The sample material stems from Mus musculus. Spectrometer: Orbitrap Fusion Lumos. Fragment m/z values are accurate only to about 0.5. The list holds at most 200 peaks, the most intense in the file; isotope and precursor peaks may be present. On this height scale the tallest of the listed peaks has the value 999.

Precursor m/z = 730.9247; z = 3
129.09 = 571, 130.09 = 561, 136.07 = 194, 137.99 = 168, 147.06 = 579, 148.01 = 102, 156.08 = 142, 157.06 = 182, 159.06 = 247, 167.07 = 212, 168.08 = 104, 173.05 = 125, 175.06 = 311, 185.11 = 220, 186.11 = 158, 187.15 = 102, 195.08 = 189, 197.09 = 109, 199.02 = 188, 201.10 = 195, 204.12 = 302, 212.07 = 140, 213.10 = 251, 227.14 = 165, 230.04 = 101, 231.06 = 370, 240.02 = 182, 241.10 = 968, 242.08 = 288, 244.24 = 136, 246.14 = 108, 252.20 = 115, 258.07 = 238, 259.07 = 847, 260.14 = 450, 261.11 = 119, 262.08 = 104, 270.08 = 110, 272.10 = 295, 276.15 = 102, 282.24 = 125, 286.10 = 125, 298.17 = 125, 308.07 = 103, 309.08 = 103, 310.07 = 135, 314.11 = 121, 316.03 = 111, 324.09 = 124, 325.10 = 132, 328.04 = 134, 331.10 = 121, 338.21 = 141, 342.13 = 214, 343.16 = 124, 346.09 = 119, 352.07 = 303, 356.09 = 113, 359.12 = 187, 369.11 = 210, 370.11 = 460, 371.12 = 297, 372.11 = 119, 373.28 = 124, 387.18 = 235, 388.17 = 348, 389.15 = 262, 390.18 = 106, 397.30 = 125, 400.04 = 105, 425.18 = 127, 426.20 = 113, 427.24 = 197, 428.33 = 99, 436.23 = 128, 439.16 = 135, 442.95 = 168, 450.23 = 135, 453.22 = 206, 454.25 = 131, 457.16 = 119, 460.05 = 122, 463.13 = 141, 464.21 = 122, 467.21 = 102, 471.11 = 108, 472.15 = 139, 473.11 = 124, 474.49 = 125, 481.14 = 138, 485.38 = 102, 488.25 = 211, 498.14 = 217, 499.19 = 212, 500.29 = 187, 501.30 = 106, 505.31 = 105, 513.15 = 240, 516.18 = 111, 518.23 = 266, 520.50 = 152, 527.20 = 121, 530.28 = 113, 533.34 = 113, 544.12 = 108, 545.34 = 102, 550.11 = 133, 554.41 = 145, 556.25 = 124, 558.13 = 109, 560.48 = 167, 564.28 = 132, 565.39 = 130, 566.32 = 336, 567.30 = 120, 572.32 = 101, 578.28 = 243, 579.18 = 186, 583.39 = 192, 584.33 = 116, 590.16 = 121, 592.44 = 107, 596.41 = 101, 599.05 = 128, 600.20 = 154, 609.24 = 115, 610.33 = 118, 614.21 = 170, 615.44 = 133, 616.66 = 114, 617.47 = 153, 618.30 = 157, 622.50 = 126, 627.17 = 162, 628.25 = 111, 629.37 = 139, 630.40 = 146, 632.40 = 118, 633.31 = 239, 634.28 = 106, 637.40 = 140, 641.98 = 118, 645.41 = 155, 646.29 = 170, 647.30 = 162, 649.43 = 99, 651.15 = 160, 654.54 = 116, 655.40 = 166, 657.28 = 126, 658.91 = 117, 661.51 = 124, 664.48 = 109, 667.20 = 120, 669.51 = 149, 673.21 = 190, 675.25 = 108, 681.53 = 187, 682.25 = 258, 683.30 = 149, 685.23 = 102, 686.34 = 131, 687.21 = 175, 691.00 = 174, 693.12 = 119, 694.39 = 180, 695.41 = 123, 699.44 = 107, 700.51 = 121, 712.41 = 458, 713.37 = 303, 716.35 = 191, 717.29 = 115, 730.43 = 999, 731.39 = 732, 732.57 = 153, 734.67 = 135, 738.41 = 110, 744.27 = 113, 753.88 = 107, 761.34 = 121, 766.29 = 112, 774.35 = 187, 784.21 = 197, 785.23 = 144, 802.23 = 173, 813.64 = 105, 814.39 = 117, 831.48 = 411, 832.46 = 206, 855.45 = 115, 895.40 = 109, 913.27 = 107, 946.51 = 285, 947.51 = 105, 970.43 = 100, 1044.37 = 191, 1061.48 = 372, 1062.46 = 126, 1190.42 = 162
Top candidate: GAEEEEEEEDDDS[+79.9663]EEEIK (prob. 99%)
Mods: phosphorylation on S13
Elemental formula: C82H124N19O49P
Theoretical neutral mass: 2189.7533 Da
Share of listed intensity explained: 12%
Protein match: Dematin (Dmtn, Q9WV69)
Position in protein: 214-231
Order taken from the database: G1-E3, E6-D10, D11-S13
Peak labels: 129.09 is b(2) or y(1)-H2O | 147.06 is y(1) | 230.04 is a(3) | 240.02 is b(3)-H2O | 258.07 is b(3) | 260.14 is y(2) | 369.11 is b(4)-H2O | 387.18 is b(4) | 389.15 is y(3) | 498.14 is b(5)-H2O | 516.18 is b(5) | 518.23 is y(4) | 627.17 is b(6)-H2O | 647.30 is y(5) | 716.35 is y(6)-H3PO4 | 717.29 is y(6)-H3PO4 13C | 1044.37 is y(8)